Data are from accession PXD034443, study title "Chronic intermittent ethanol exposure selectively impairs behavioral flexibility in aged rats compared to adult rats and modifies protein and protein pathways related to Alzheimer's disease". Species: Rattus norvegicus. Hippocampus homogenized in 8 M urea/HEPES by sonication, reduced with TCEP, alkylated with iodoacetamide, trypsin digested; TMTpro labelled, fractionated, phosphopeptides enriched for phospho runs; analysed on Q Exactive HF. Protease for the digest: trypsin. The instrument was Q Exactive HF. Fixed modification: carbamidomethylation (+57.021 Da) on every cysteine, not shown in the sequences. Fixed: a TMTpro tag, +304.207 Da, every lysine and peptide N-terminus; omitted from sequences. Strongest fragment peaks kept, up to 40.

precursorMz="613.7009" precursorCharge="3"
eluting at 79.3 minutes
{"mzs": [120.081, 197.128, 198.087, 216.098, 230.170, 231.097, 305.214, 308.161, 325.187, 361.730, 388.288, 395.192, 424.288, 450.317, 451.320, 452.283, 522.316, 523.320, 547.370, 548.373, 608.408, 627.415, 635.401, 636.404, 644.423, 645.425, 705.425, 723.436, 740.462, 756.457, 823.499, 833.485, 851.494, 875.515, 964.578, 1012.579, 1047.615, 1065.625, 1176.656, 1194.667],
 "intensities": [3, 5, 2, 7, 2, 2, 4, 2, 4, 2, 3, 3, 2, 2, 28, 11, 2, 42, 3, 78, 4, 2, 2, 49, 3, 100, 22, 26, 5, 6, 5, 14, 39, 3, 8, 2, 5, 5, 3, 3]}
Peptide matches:
- FALSQLTEPPK	0.99
Mods: only the fixed ones
Precursor error: +0.5 ppm
Taxon: Rattus norvegicus
Precursor neutral mass: 1838.081 Da
Explained peaks:
451.320  y1
548.373  y2
645.425  y3
875.515  y5
452.283  b1
523.320  b2
636.404  b3
723.436  b4
851.494  b5
964.578  b6
1065.625  b7
1194.667  b8
627.415  y3-H2O
756.457  y4-H2O
705.425  b4-H2O
833.485  b5-H2O
1047.615  b7-H2O
1176.656  b8-H2O
424.288  a1
608.408  a3
823.499  a5
198.087  int(SQ-H2O)
216.098  int(SQ)
231.097  int(TE)
120.081  F immonium
305.214  intact tag